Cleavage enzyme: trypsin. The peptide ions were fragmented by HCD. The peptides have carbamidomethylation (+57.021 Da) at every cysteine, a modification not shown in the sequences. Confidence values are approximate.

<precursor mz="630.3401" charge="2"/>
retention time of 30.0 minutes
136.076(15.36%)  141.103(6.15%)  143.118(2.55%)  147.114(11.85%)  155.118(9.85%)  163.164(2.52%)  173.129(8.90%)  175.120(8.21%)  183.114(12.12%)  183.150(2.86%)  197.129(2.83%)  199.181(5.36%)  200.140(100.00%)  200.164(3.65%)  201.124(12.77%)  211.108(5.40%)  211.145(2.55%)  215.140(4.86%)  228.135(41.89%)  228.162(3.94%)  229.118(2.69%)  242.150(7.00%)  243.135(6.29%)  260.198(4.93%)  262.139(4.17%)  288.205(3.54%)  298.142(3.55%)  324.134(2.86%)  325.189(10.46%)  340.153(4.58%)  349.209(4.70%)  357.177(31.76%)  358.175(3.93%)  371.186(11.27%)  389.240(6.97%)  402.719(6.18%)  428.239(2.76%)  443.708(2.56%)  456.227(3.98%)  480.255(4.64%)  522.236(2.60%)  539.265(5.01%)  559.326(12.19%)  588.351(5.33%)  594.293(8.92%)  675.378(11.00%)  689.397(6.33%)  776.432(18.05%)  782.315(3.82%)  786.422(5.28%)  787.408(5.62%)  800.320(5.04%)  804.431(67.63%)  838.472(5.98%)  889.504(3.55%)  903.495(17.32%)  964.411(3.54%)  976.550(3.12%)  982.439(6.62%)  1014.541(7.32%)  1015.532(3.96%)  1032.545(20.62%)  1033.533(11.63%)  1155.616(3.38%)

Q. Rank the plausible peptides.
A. NIEVPLNMTTK
Confidence: confident, 99%

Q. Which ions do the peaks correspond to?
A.
mz,ion
200.14,a2
804.43,y7
228.14,b2
357.18,b3
1032.55,y9
903.50,y8
201.12,internal EV-CO
147.11,y1
325.19,internal PLN
594.29,y5
1014.54,y9-H2O
243.14,internal IE
402.72,y7^2+
787.41,y7-NH3
211.11,b2-NH3
786.42,y7-H2O
215.14,internal IE-CO
349.21,y3
480.26,y4
340.15,b3-NH3
456.23,internal PLNM
183.15,internal PL-CO
197.13,internal VP
229.12,internal EV
211.15,internal PL
Another precursor seems to contribute: EGHTPYDISLTSSNVLR (3+), giving y1 175.12, y2 288.21, b3 324.13, b5 522.24, y5 588.35, y6 675.38, y7 776.43, b7 800.32, y9 976.55